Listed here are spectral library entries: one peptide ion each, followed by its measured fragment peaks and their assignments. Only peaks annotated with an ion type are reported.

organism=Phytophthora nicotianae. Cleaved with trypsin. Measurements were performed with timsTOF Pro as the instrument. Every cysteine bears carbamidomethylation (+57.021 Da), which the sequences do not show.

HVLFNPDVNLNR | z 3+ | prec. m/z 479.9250
237.1330;5.23% (b2)
272.1410;5.40% (y2-NH3)
289.1590;10.47% (y2)
332.2060;12.07% (b3-H2O)
350.2190;13.60% (b3)
385.2280;5.30% (y3-NH3)
402.2480;21.07% (y3)
414.2300;13.71% (y7^2)
497.2900;22.66% (b4)
516.2920;64.60% (y4)
566.3120;11.87% (b10-H2O^2)
583.3400;9.90% (a5)
611.3320;90.62% (b5)
615.3620;100.00% (y5)
712.3790;16.30% (y6-H2O)
730.3890;51.76% (y6)
806.3850;15.34% (b7-NH3)
809.4210;9.30% (y7-H2O)
823.4110;38.13% (b7)
827.4430;37.16% (y7)
Assignment confidence: secure

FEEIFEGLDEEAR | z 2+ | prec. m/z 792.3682
249.1260;5.58% (a2)
277.1200;8.17% (b2)
372.1790;2.33% (int EEI)
375.2040;2.69% (y3)
388.1530;1.71% (b3-H2O)
406.1650;42.85% (b3)
491.2520;19.78% (a4)
501.2360;2.52% (b4-H2O)
519.2470;29.54% (b4)
533.2530;3.75% (y9^2)
619.2680;20.07% (y5)
638.3240;9.21% (a5)
666.3180;10.78% (b5)
732.3550;13.83% (y6)
767.3660;6.77% (a6)
783.3720;13.68% (precursor-H2O^2)
789.3770;81.64% (y7)
795.3580;14.73% (b6)
852.3770;4.05% (b7)
900.4130;6.11% (y8-H2O)
918.4200;63.04% (y8)
937.4740;1.78% (a8)
965.4700;4.54% (b8)
1065.4900;88.53% (y9)
1080.5020;1.72% (b9)
1178.5730;22.51% (y10)
1289.5980;4.25% (y11-H2O)
1307.6180;33.47% (y11)
1583.7340;100.00% (precursor)
Assignment confidence: secure

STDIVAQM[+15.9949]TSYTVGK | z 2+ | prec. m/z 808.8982
304.1160;26.38% (b3)
389.2020;10.27% (a4)
404.2500;22.38% (y4)
417.1970;15.95% (b4)
516.2650;61.40% (b5)
567.3040;12.83% (y5)
587.3050;28.49% (b6)
755.3960;23.30% (y7)
765.3820;33.56% (y14^2)
862.4010;20.85% (b8)
902.4440;47.64% (y8)
1030.4930;50.00% (y9)
1083.5240;12.65% (y10-H2O)
1101.5320;100.00% (y10)
1183.5811;10.56% (y11-NH3)
1200.6010;76.59% (y11)
1297.5730;29.21% (b12-NH3)
1428.6830;35.66% (y13)
Assignment confidence: secure

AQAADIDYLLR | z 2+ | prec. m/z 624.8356
271.1410;6.97% (b3)
429.2130;1.84% (a5)
457.2090;2.85% (b5)
564.3540;10.68% (y4)
615.8260;2.46% (precursor-H2O^2)
679.3790;33.69% (y5)
685.3220;2.78% (b7)
792.4640;25.93% (y6)
907.4920;46.09% (y7)
978.5310;42.87% (y8)
1031.5490;1.12% (y9-H2O)
1049.5649;100.00% (y9)
1177.6390;5.92% (y10)
Assignment confidence: secure

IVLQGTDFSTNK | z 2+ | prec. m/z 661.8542
213.1600;2.70% (b2)
242.1520;2.87% (int LQ)
326.2440;3.03% (b3)
341.2180;1.91% (int VLQ)
362.2040;2.28% (y3)
426.3080;1.58% (a4)
449.2370;8.37% (y4)
454.3050;4.43% (b4)
490.7270;1.75% (y9-NH3^2)
511.3270;1.62% (b5)
546.7720;4.00% (y10-H2O^2)
596.3070;12.13% (y5)
596.7980;1.27% (y11-NH3^2)
693.3190;1.31% (y6-H2O)
711.3310;9.55% (y6)
727.3970;2.66% (b7)
812.3760;15.39% (y7)
851.3980;2.64% (y8-H2O)
869.4030;96.53% (y8)
979.4480;12.79% (y9-H2O)
980.4350;26.00% (y9-NH3)
997.4590;63.72% (y9)
1092.5320;1.67% (y10-H2O)
1093.5229;15.78% (y10-NH3)
1110.5460;100.00% (y10)
1209.6150;16.64% (y11)
1322.6970;40.70% (precursor)
Assignment confidence: secure